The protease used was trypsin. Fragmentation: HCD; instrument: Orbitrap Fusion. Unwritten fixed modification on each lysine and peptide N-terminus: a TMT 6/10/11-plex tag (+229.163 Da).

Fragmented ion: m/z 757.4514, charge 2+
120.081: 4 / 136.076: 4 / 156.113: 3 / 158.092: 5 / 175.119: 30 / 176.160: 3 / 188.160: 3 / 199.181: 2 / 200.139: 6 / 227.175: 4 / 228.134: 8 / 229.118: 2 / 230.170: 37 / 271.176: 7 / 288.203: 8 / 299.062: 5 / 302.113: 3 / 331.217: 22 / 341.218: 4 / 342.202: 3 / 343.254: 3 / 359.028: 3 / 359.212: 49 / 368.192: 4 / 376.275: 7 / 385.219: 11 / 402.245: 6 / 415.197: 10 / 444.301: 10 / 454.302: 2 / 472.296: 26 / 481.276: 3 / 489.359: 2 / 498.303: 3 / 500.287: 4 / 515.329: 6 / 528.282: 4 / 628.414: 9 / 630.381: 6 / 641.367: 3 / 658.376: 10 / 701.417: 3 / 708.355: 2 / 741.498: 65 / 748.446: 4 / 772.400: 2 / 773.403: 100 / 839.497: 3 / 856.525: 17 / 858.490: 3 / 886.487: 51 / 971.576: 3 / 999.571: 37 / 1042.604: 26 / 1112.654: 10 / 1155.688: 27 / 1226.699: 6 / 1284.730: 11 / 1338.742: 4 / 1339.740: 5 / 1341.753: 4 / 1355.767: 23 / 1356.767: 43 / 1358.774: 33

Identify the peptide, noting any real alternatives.
ELWDILLNLR
Match confidence: very high

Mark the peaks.
175.119 y1, 288.203 y2, 402.245 y3, 515.329 y4, 628.414 y5, 741.498 y6, 856.525 y7, 1042.604 y8, 1155.688 y9, 359.212 b1, 472.296 b2, 658.376 b3, 773.403 b4, 886.487 b5, 999.571 b6, 1112.654 b7, 1226.699 b8, 158.092 y1-NH3, 271.176 y2-NH3, 385.219 y3-NH3, 498.303 y4-NH3, 839.497 y7-NH3, 331.217 a1, 444.301 a2, 630.381 a3, 858.490 a5, 971.576 a6, 748.446 p-H2O++, 199.181 int. IL-CO, 200.139 int. LN-CO, 227.175 int. IL, 228.134 int. LN, 229.118 int. DI, 302.113 int. WD, 341.218 int. LLN, 342.202 int. DIL, 415.197 int. LWD, 454.302 int. ILLN, 528.282 int. LWDI, 230.170 cleaved tag

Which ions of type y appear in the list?
y1, y2, y3, y4, y5, y6, y7, y8 and y9.

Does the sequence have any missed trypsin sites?
There are none.